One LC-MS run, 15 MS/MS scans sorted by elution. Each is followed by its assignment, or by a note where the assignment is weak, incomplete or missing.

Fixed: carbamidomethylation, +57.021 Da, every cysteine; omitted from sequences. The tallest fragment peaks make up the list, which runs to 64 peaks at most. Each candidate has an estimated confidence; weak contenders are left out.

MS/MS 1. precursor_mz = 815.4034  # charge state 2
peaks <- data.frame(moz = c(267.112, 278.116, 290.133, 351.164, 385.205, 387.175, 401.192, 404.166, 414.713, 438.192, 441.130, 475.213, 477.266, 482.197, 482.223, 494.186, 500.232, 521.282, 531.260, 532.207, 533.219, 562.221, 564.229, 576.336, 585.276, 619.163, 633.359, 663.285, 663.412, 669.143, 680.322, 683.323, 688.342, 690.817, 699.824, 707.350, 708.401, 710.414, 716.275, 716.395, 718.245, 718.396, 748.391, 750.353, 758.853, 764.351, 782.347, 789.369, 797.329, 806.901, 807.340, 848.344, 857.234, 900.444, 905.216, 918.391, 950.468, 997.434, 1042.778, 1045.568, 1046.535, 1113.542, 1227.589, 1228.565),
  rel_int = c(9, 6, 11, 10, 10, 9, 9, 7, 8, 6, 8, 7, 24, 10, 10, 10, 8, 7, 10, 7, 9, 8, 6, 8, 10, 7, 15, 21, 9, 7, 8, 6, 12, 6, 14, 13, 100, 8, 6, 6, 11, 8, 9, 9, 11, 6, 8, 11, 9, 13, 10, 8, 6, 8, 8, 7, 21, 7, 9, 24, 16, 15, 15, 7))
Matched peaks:
477.27 y5
576.34 y6
633.36 y7
950.47 y10
1113.54 y11
1227.59 y12
758.85 y15²⁺
680.32 b6
997.43 b9
716.40 y8-H2O
699.82 y14-NH3²⁺
750.35 y15-NH3²⁺
385.21 b4-H2O
500.23 b5-NH3
764.35 b7-NH3
806.90 precursor-NH3²⁺
290.13 int(TST)
494.19 int(NYTD)
Proposed peptide: ITSTNYTDTGVATGTK (90%)
Modifications: none
Precursor error: +1.8 ppm
Neutral mass: 1628.792 Da
Order not shown by the fragments: T2-T4, T7-T9, A12-K16

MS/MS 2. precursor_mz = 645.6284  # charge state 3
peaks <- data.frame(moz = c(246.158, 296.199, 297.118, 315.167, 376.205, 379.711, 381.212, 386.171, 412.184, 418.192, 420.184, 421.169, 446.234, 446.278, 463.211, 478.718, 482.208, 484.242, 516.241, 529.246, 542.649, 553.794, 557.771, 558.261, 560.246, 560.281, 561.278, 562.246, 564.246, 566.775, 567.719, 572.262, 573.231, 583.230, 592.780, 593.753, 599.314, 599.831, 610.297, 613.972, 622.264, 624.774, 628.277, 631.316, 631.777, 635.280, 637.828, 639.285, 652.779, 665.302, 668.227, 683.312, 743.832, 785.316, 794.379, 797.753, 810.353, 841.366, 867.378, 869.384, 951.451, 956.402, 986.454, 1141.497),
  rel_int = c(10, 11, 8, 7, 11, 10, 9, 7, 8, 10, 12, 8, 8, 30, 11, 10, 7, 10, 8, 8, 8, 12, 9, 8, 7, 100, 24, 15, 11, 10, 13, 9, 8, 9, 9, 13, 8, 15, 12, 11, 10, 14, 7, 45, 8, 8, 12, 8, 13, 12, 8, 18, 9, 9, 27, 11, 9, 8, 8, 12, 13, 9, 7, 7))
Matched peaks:
246.16 y2
446.23 y4
560.28 y6
631.32 y7
794.38 y8
683.31 b7
869.38 b8
478.72 b9²⁺
1141.50 b11
652.78 b12²⁺
463.21 b5-H2O
564.25 b6-H2O
665.30 b7-H2O
562.25 b11-H2O²⁺
420.18 int(GQYA)
Proposed peptide: NAHSATTWSGQYAGGAEAR (40%)
Neutral mass: 1933.863 Da

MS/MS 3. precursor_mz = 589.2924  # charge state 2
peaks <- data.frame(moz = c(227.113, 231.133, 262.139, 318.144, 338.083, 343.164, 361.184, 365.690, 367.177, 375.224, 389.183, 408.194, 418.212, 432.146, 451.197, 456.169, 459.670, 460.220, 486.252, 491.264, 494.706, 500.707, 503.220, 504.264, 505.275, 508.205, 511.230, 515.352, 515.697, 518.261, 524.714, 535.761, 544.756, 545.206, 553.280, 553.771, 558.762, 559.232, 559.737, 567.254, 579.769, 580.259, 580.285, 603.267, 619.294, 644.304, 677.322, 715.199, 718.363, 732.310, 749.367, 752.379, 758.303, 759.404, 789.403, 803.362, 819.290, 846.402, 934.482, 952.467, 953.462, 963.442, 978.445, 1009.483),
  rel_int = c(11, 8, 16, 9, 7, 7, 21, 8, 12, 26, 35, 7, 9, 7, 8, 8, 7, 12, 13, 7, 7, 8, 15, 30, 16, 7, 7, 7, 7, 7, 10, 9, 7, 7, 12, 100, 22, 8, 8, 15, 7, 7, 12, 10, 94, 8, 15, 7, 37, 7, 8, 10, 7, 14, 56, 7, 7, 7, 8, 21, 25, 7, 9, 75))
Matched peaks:
262.14 y2
375.22 y3
504.26 y4
619.29 y5
718.36 y6
789.40 y7
952.47 y8
1009.48 y9
553.77 y10²⁺
389.18 b4
460.22 b5
803.36 b8
486.25 y4-H2O
580.29 precursor-H2O²⁺
318.14 int(PGY)
953.46 y8 M+1
Proposed peptide: APGYAVN(deam)EIDK (99%)
Modifications: deamidation on N7
Precursor error: +3.4 ppm
Neutral mass: 1176.570 Da
Order not shown by the fragments: D10-K11

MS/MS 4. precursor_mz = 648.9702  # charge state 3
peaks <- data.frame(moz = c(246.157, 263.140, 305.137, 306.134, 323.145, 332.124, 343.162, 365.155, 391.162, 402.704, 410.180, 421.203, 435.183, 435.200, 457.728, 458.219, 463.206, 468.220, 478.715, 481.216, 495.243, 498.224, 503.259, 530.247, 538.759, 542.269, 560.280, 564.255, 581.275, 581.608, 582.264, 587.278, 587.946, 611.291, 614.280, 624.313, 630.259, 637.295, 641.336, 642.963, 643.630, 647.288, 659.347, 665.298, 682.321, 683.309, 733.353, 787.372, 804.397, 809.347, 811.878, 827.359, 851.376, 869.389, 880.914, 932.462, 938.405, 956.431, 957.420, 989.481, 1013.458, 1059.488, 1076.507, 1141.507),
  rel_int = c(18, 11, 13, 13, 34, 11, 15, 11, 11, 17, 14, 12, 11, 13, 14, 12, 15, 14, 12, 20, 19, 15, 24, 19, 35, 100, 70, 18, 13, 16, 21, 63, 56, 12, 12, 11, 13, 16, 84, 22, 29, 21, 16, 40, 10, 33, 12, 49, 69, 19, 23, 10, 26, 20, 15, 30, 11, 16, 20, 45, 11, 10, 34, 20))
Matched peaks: none made
Proposed peptide: unidentified
Neutral mass: 1943.889 Da

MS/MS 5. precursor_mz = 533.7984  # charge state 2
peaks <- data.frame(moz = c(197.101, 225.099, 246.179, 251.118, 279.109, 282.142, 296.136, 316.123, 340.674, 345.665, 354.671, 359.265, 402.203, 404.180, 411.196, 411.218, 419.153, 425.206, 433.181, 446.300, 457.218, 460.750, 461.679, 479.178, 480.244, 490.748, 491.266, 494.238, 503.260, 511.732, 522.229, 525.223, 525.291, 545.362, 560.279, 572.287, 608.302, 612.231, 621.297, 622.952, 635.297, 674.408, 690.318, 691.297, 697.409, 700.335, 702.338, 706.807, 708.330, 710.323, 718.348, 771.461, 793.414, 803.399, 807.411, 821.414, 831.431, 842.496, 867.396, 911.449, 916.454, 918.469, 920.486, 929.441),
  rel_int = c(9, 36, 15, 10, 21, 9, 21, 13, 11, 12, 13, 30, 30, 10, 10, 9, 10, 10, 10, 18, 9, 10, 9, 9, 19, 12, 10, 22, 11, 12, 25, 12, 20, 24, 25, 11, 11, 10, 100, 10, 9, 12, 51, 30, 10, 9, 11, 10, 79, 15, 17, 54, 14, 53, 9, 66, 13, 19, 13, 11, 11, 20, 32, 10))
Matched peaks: none made
Proposed peptide: no confident match
Neutral mass: 1065.582 Da

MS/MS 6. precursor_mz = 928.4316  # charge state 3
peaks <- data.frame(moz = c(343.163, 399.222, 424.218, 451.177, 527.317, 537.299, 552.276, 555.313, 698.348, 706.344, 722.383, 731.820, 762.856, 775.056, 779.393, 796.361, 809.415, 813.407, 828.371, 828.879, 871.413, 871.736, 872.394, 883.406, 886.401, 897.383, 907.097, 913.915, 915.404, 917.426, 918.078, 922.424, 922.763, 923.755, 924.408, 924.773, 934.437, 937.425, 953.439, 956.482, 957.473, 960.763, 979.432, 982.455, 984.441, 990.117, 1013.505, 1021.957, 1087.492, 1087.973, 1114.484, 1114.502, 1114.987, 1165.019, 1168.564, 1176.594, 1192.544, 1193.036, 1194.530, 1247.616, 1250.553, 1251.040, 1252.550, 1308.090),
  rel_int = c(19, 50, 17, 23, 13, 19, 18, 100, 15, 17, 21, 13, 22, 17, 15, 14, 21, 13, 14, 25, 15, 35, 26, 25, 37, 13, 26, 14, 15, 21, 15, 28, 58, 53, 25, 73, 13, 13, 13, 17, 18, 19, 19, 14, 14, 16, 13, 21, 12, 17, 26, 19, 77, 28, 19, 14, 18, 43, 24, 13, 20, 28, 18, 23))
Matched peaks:
424.22 y3
552.28 y4
722.38 y6
809.42 y7
956.48 y8
1013.51 y9
1114.99 y20²⁺
1193.04 y22²⁺
1250.55 y23²⁺
399.22 b4
555.31 b6
828.37 b16²⁺
537.30 b6-H2O
979.43 b19-NH3²⁺
527.32 a6
907.10 precursor-CH4SO³⁺
922.42 precursor-H2O³⁺
828.88 b16²⁺ M+1
922.76 precursor-H2O³⁺ M+1
Proposed peptide: GLLDGVGMQSHINADM(ox)N(deam)GFSGIQNYK (60%); alternatively GLLDGVGMQSHIN(deam)ADM(ox)NGFSGIQNYK (20%); alternatively GLLDGVGMQ(deam)SHINADM(ox)NGFSGIQNYK (5%)
Neutral mass: 2782.273 Da

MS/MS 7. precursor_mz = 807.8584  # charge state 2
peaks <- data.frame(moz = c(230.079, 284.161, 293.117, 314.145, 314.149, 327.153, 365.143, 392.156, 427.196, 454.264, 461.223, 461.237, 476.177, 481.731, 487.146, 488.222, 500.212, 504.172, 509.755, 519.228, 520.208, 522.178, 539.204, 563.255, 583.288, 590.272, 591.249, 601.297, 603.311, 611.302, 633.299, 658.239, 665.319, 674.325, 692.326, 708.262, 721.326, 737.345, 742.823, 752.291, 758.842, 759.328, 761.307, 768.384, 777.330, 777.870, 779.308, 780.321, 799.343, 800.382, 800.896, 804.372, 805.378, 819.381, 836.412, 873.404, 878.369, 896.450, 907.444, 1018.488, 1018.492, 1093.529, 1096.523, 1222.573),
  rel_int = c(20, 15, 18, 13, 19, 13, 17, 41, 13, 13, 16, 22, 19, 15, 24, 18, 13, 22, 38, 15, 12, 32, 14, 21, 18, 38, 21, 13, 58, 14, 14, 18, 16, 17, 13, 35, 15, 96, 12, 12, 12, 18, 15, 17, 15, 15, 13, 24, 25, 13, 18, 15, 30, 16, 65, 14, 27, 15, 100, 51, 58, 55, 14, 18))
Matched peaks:
461.24 y4
590.27 y5
737.35 y6
836.41 y7
907.44 y8
1093.53 y9
1222.57 y10
230.08 b2
522.18 b4
708.26 b5
779.31 b6
878.37 b7
819.38 y7-NH3
504.17 b4-H2O
365.14 a3
799.34 precursor-NH3²⁺
Proposed peptide: N(deam)NYEWAVFENEAK (60%); alternatively NN(deam)YEWAVFENEAK (40%)
Neutral mass: 1613.702 Da

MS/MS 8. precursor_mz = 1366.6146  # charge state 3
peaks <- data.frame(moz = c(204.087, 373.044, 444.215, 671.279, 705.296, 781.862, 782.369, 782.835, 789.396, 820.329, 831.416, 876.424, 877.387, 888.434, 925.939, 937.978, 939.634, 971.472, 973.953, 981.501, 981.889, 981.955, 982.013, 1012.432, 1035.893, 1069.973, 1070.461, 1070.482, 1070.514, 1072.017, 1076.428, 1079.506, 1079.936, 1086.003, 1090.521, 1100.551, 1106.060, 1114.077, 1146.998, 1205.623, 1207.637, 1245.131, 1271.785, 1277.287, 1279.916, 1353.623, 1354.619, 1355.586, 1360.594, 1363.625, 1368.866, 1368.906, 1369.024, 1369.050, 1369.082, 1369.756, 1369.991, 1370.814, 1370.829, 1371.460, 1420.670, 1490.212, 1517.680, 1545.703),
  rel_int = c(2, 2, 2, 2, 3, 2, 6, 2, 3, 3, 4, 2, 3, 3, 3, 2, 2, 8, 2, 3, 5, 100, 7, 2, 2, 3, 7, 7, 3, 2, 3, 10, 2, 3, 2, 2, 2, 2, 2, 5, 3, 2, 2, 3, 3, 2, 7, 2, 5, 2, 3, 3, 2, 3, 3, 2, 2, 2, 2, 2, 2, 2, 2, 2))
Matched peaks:
789.40 y7
781.86 y14²⁺
831.42 y15²⁺
888.43 y16²⁺
937.98 y17²⁺
981.50 y18²⁺
1353.62 y24²⁺
1545.70 y29²⁺
705.30 b6
820.33 b7
782.37 y14²⁺ M+1
Proposed peptide: IEAEDFDWGGNGVSYYDTDSVNVGGQYRPDEGVDIEK as its M+2 isotope (70%); alternatively IEAEDFDWGGN(deam)GVSYYDTDSVNVGGQYRPDEGVDIEK as its M+1 isotope (15%)
Neutral mass: 4096.822 Da (M+2 peak)

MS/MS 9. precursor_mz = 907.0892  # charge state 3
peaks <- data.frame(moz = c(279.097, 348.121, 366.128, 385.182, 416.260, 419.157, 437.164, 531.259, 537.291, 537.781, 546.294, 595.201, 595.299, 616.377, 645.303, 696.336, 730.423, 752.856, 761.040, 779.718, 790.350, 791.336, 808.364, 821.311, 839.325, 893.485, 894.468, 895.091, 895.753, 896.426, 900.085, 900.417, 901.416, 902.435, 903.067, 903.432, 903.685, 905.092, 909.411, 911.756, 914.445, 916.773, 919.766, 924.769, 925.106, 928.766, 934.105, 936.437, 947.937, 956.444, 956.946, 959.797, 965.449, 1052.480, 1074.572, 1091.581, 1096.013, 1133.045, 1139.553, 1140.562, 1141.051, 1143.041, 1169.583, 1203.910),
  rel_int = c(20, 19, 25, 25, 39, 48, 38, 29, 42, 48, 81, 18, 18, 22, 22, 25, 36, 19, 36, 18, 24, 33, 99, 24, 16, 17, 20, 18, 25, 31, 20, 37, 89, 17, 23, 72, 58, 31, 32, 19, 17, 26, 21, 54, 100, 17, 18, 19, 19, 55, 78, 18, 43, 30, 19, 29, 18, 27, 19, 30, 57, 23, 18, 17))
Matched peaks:
416.26 y3
616.38 y5
730.42 y6
893.49 y7
1091.58 y9
546.29 y9²⁺
752.86 y13²⁺
956.44 y16²⁺
531.26 b5
645.30 b6
808.36 b7
1052.48 b9
1074.57 y9-NH3
537.29 y9-H2O²⁺
537.78 y9-NH3²⁺
595.30 y10-NH3²⁺
947.94 y16-NH3²⁺
790.35 b7-H2O
791.34 b7-NH3
901.42 precursor-NH3³⁺
956.95 y16²⁺ M+1
Proposed peptide: IGTCVNYPFYN(-nh3)NSDPTYNSILQR (20%); alternatively IGTCVNYPFYNN(-nh3)SDPTYNSILQR (20%)
Neutral mass: 2718.246 Da

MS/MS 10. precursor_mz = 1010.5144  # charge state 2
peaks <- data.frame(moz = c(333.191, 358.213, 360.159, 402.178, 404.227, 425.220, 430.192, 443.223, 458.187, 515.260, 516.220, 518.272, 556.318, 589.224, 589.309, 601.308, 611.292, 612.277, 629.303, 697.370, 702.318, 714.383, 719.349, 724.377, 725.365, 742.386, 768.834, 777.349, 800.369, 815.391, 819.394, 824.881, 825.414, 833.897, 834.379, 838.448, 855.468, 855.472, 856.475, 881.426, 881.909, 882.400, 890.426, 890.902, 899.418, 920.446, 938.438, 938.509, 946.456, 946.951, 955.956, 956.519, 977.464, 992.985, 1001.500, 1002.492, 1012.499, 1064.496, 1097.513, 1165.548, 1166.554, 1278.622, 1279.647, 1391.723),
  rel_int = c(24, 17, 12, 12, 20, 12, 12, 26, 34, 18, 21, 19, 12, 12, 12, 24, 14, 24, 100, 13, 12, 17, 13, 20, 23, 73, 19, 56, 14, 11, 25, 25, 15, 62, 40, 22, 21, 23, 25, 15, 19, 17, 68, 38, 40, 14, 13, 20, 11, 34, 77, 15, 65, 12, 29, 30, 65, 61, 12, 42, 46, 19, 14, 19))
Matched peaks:
333.19 y2
404.23 y3
518.27 y4
589.31 y5
819.39 y7
920.45 y8
977.46 y9
1064.50 y10
1165.55 y11
1278.62 y12
1391.72 y13
443.22 b4
629.30 b5
742.39 b6
855.47 b7
956.52 b8
611.29 b5-H2O
612.28 b5-NH3
724.38 b6-H2O
725.37 b6-NH3
838.45 b7-NH3
938.51 b8-H2O
601.31 a5
1001.50 precursor-H2O²⁺
402.18 int(SQW)
515.26 int(SQWL)
516.22 int(NSQW)
856.48 b7 M+1
1166.55 y11 M+1
Proposed peptide: INSQWLLTSGTTEANAWK (75%)
Neutral mass: 2019.014 Da

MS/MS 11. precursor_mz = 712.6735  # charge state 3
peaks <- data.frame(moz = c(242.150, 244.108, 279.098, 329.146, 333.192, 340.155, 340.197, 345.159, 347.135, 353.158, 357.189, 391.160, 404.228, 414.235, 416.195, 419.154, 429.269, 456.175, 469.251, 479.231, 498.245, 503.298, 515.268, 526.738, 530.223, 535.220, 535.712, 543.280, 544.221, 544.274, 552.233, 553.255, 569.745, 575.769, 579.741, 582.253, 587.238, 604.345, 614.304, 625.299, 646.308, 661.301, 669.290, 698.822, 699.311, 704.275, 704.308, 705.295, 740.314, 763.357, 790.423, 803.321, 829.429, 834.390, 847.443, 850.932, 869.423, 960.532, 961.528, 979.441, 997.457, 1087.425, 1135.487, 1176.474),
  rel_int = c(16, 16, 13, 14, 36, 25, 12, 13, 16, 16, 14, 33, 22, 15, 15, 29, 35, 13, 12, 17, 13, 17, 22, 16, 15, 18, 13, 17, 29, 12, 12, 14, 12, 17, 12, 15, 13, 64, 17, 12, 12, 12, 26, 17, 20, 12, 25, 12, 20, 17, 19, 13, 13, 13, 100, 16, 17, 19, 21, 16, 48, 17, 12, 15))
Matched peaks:
333.19 y2
404.23 y3
503.30 y4
604.35 y5
790.42 y6
847.44 y7
960.53 y8
279.10 b2
419.15 b4
587.24 b6
803.32 b8
1176.47 b13
829.43 y7-H2O
1087.43 b12-H2O
391.16 a4
242.15 int(ALG)
357.19 int(LGW)
961.53 y8 M+1
Proposed peptide: YDS(-h2o)APATDGSGTALGWTVAWK (25%); alternatively YDSAPAT(-h2o)DGSGTALGWTVAWK (15%); alternatively YDSAPATD(-h2o)GSGTALGWTVAWK (15%); alternatively YDSAPATDGS(-h2o)GTALGWTVAWK (10%)
Neutral mass: 2134.999 Da

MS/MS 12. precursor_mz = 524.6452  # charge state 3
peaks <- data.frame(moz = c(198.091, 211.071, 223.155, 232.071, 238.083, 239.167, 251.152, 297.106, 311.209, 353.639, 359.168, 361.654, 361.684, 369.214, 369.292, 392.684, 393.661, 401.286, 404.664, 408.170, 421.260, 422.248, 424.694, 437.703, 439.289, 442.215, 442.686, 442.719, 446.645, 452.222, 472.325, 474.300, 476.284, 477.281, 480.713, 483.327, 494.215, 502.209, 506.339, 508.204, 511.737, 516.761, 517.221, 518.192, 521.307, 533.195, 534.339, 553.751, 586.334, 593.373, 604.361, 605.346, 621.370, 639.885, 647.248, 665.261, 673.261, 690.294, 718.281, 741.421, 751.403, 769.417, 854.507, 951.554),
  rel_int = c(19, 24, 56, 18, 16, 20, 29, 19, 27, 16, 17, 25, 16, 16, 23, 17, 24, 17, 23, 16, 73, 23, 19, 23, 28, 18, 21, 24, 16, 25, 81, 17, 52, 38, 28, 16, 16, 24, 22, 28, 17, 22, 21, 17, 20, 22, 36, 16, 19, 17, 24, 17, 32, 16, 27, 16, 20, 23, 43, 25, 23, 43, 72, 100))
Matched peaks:
401.29 y3
472.33 y4
741.42 y7
854.51 y8
951.55 y9
476.28 y9²⁺
251.15 b2
421.26 b4
534.34 b5
621.37 b6
586.33 b12²⁺
223.16 a2
593.37 a6
369.21 int(PLTG)
Proposed peptide: HLLGISPLTGE(-h2o)ALLR (45%); alternatively HLLGISPLT(-h2o)GEALLR (40%)
Neutral mass: 1570.914 Da

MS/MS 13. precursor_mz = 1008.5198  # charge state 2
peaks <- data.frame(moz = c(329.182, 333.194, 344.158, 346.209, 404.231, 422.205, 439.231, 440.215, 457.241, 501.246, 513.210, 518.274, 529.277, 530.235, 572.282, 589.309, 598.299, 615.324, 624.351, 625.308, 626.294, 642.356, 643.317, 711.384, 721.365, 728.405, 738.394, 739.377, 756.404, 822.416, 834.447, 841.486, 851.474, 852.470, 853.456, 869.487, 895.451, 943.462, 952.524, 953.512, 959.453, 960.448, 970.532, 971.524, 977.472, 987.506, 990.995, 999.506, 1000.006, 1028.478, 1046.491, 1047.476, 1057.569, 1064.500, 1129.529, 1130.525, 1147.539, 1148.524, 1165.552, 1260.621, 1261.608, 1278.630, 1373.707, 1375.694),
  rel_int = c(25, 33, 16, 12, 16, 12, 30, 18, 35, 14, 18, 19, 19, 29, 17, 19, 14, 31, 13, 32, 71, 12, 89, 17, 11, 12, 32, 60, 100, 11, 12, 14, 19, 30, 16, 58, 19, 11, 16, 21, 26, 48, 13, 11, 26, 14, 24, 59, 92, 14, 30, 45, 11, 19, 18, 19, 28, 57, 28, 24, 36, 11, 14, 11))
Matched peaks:
333.19 y2
404.23 y3
518.27 y4
589.31 y5
959.45 y9
1046.49 y10
1147.54 y11
1260.62 y12
1373.71 y13
329.18 b3
457.24 b4
643.32 b5
756.40 b6
869.49 b7
970.53 b8
1057.57 b9
501.25 y4-NH3
572.28 y5-NH3
1028.48 y10-H2O
1129.53 y11-H2O
943.46 y17-NH3²⁺
439.23 b4-H2O
440.22 b4-NH3
625.31 b5-H2O
626.29 b5-NH3
738.39 b6-H2O
739.38 b6-NH3
851.47 b7-H2O
852.47 b7-NH3
952.52 b8-H2O
953.51 b8-NH3
615.32 a5
728.41 a6
999.51 precursor-H2O²⁺
1000.01 precursor-NH3²⁺
344.16 int(NTQ)
529.28 int(TQWL)
530.24 int(NTQW)
1130.53 y11-H2O M+1
Proposed peptide: INTQWLLTSGTTE(-h2o)ANAWK (30%); alternatively INTQWLLTSGT(-h2o)TEANAWK (25%); alternatively INTQWLLTSGTT(-h2o)EANAWK (25%); alternatively INTQWLLTS(-h2o)GTTEANAWK (10%)
Neutral mass: 2015.025 Da

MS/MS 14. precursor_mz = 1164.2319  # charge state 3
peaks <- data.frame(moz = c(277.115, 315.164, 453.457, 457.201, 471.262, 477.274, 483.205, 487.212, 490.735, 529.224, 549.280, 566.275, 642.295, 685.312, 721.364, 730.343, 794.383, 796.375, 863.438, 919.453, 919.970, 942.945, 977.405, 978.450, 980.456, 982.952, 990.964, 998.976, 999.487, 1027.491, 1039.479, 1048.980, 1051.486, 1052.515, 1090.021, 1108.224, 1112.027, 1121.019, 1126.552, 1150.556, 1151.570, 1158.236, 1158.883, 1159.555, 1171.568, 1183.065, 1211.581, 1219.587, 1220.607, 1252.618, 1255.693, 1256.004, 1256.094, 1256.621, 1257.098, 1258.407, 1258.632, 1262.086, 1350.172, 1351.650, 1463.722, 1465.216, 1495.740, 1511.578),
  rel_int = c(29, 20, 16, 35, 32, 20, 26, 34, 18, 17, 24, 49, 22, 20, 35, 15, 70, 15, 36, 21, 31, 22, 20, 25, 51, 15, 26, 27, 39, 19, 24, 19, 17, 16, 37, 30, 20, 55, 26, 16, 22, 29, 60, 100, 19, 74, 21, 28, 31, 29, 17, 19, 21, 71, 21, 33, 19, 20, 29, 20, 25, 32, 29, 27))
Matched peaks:
566.28 y4
794.38 y5
980.46 y6
490.74 y6²⁺
1051.49 y7
1150.56 y8
990.96 y17²⁺
1183.07 y21²⁺
1262.09 y23²⁺
477.27 b4
1126.55 b10
998.98 b20²⁺
1027.49 b21²⁺
1220.61 b24²⁺
1256.09 b25²⁺
1039.48 y18-H2O²⁺
1090.02 y19-H2O²⁺
1112.03 b22-NH3²⁺
1211.58 b24-H2O²⁺
1158.24 precursor-H2O³⁺
457.20 int(K(succ)NN)
529.22 int(PATDGS)
Proposed peptide: YVLTGRYDSAPATDGSGTALGWTVAWK(succ)NNYR (35%)
Neutral mass: 3489.674 Da

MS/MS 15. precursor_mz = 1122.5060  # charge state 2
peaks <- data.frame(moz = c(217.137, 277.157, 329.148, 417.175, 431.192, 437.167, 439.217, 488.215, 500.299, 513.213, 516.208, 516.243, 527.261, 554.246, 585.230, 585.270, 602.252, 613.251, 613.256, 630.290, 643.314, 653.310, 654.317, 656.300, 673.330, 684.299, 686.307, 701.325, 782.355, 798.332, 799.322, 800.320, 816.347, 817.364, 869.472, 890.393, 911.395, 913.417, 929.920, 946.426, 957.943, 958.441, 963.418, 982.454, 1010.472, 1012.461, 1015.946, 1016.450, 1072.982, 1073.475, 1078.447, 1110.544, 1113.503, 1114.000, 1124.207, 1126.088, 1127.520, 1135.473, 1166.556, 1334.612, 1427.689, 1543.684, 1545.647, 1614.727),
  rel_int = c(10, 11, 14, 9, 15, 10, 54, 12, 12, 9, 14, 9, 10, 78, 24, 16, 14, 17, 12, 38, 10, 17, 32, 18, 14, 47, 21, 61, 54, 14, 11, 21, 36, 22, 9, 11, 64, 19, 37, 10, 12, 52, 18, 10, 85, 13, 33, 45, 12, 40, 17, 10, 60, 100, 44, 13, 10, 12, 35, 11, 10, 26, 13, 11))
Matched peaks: none made
Proposed peptide: not identified
Neutral mass: 2242.997 Da

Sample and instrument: Organism of origin: Acetivibrio thermocellus DSM 2360. Conditions of this sample: strain: DSM 2360; material: secretome; medium: MTC medium with cellobiose. The sample was digested using trypsin. Analysis was carried out on timsTOF HT.